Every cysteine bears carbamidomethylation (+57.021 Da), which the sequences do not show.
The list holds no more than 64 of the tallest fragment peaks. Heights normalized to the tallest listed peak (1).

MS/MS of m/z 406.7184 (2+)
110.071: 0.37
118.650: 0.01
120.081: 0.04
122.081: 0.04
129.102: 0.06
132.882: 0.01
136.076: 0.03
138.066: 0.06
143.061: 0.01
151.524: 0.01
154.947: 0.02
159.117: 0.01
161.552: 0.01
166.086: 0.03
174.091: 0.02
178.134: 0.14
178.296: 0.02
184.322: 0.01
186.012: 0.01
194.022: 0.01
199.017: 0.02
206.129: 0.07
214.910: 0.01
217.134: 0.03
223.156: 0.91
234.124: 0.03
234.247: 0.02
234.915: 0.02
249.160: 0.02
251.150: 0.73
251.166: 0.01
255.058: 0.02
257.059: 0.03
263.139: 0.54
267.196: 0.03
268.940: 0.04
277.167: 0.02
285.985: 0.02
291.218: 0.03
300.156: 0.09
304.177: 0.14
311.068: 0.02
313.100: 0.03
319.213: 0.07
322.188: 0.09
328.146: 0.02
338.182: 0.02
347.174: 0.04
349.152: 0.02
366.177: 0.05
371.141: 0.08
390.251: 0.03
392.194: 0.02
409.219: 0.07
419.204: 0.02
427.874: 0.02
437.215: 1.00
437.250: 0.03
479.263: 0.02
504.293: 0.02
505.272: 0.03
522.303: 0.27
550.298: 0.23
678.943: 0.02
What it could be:
1. HIADLPF (confidence 0.98)
Monoisotopic mass: 811.4228 Da
Bond coverage: 5 of 6
Protein: Cathepsin L-like (cpl-1, O45734)
Position in protein: 82-88
Stretches of unproven order: H1-I2
Assigned peaks: 166.086 is y1, 263.139 is y2, 251.150 is b2, 322.188 is b3, 437.215 is b4, 550.298 is b5, 304.177 is b3-18, 419.204 is b4-18, 223.156 is a2, 409.219 is a4, 522.303 is a5, 300.156 is internal IAD, 110.071 is immonium H, 120.081 is immonium F

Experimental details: The sample was obtained from Caenorhabditis elegans. Sample conditions: strain: syp-4::ha(ie29); gfp::cosa-1(meIs8); genotype: HA-tagged SYP-4, GFP-tagged COSA-1; material: meiotic nuclei from germline; time: young adult (48 hours after L1); medium: peptone-enriched nematode growth medium with E. coli OP50; treatment: bait: anti-HA antibody (SYP-4::HA); extract: anti-HA immunoprecipitation, in-gel digestion. The digesting enzyme was chymotrypsin.